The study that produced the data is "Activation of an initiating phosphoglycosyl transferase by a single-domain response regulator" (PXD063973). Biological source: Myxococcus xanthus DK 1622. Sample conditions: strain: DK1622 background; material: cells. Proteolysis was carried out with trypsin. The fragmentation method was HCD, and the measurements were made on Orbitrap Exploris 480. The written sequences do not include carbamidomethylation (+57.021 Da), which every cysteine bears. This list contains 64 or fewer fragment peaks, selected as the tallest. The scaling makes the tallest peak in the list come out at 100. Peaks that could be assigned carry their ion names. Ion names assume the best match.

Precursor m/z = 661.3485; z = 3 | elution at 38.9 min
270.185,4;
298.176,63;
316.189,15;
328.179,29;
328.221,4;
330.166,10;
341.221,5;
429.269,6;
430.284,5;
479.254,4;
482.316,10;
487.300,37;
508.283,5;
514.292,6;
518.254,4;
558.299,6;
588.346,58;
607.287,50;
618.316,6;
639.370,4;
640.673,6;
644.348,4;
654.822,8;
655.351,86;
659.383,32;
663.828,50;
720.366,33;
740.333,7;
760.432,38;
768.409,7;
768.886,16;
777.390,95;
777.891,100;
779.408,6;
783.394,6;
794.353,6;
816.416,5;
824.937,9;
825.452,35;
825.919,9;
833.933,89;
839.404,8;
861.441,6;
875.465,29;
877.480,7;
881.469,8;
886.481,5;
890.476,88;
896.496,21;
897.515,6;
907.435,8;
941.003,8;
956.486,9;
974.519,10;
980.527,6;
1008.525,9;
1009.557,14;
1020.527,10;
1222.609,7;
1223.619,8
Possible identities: unidentified